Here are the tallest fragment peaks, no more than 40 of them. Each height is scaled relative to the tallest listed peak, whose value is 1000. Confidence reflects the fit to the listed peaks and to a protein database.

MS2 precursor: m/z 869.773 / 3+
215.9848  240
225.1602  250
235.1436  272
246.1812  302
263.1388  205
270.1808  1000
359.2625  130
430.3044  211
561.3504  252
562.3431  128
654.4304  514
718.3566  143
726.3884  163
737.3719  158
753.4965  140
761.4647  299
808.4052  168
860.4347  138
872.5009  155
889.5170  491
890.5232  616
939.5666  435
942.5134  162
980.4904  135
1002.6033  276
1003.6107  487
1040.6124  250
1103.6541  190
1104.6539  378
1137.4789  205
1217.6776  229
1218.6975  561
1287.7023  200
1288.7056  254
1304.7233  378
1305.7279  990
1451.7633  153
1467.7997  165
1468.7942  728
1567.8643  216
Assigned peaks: y6 at 654.4304, y7 +V at 753.4965, y9 +GE at 939.5666, y10 +T at 1040.6124, b10 at 1137.4789
ID: TFSH[Oxidation]ELSDFGLESTTGEVPVVAIR
Conf.: very low, 35%
Observed mass: 2606.297 Da

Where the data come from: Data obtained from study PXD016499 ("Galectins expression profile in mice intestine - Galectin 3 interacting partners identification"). Sampled organism(s): Mus musculus. Sample conditions: strain: C57BL/6; material: jejunum enterocytes. Cleaved with trypsin. The spectra were recorded with HCD fragmentation.